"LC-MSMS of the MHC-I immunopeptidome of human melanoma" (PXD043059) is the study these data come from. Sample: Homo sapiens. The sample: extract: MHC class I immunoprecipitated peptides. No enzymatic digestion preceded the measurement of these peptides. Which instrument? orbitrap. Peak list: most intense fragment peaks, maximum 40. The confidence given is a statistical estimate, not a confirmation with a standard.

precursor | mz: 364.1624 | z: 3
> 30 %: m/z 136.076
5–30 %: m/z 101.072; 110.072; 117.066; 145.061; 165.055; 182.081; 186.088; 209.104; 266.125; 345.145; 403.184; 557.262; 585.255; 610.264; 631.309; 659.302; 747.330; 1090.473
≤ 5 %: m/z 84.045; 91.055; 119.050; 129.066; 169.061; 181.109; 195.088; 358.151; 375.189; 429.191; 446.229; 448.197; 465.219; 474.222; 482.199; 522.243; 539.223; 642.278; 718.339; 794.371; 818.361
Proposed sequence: SGQAHAGHYY
ID confidence: 99%
Mods: none
Theoretical neutral mass: 1089.4628 Da
Error: +2.3 ppm
Share of listed intensity explained: 75%
Bond coverage: 8 of 9
Protein match: Ubiquitin carboxyl-terminal hydrolase 24 (USP24, Q9UPU5)
Position in protein: 1963-1972
Precursor neutral mass: 1089.465 Da
Stretches of unproven order: S1-G2
Peak assignments: immonium Q-NH3 at 84.05, immonium Q at 101.07, immonium H at 110.07, a2 at 117.07, int AG at 129.07, immonium Y at 136.08, b2 at 145.06, int AH-CO at 181.11, y1 at 182.08, int GQ at 186.09, int GH at 195.09, int AH at 209.10, int HAG at 266.13, y2 at 345.15, int GHY at 358.15, int HAGH at 403.18, int AGHY at 429.19, y3 at 482.20, y4 at 539.22, y5 at 610.26, y6 at 747.33, y7 at 818.36, parent at 1090.47